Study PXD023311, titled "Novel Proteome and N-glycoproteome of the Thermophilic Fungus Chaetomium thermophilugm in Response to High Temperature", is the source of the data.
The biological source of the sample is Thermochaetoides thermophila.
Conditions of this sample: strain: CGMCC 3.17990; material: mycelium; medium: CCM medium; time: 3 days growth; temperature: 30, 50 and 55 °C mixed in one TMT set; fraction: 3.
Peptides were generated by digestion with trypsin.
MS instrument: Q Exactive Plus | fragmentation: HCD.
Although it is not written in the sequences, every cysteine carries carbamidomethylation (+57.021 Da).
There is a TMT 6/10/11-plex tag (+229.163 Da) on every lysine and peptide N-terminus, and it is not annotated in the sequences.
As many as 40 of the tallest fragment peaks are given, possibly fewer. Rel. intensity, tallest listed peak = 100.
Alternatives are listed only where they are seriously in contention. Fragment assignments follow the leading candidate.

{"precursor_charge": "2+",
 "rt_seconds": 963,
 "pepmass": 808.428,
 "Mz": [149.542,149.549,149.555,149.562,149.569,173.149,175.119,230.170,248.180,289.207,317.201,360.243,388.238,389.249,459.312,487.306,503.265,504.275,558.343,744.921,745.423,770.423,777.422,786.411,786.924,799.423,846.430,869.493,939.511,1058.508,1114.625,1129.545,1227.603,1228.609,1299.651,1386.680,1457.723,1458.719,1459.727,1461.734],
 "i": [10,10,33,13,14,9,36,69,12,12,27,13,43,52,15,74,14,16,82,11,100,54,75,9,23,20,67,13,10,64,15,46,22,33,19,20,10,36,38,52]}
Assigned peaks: 175.119: y1 +R | 389.249: y3 +TL | 504.275: y4 +D | 846.430: y7 +VNE | 1058.508: y9 +PD | 1129.545: y10 +A | 1228.609: y11 +V | 1299.651: y12 +A | 317.201: b1 +S | 388.238: b2 +A | 487.306: b3 +V | 558.343: b4 +A | 770.423: b6 +PD | 869.493: b7 +V | 1227.603: b10 +NED | 289.207: a1 | 360.243: a2 | 459.312: a3 | 799.423: p-H2O^2 | 230.170: whole tag
Leading candidate: SAVAPDVNEDTLR
Confidence: 99%
Calculated mass: 1614.8416 Da | Matched intensity: 60% | Source protein: Uncharacterized protein (CTHT_0009780, G0S0E9) | Protein's organism: Chaetomium thermophilum | Order not shown by the fragments: P5-D6, N8-E9, T11-L12